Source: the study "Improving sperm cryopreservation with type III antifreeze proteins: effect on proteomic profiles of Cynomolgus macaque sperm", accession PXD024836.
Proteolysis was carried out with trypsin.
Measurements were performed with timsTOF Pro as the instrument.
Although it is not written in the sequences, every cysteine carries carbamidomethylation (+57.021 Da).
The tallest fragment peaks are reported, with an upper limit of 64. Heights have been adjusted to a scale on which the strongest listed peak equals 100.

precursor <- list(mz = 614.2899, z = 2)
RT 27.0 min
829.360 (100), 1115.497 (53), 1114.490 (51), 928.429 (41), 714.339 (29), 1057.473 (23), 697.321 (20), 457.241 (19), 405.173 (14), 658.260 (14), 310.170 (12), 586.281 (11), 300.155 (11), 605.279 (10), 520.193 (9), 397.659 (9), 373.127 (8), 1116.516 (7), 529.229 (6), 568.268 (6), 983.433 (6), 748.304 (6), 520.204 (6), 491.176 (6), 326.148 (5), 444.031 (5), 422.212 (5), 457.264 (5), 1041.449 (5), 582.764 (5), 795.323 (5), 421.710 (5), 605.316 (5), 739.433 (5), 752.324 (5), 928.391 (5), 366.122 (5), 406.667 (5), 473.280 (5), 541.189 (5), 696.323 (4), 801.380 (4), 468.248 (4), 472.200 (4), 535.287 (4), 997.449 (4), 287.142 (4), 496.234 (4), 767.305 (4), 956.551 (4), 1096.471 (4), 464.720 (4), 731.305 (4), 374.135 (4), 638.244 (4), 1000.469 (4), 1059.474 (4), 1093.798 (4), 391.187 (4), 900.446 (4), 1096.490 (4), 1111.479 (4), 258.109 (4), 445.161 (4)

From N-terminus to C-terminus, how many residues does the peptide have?
10 residues.

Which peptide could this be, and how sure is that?
LGEVDQEFYK - confident

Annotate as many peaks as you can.
300.155,b(3)
310.170,y(2)
405.173,QEF internal
406.667,y(6)-NH3++
457.241,y(3)
464.720,y(7)++
472.200,EVDQ internal
496.234,b(5)-H2O
568.268,y(4)-H2O
586.281,y(4)
605.279,p-H2O++
696.323,y(5)-H2O
697.321,y(5)-NH3
714.339,y(5)
829.360,y(6)
928.429,y(7)
1057.473,y(8)
1096.490,y(9)-H2O
1114.490,y(9)
1115.497,y(9) isotope

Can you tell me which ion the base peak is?
Identity of m/z 829.360: y(6) - the last 6 residues (DQEFYK), charge 1+.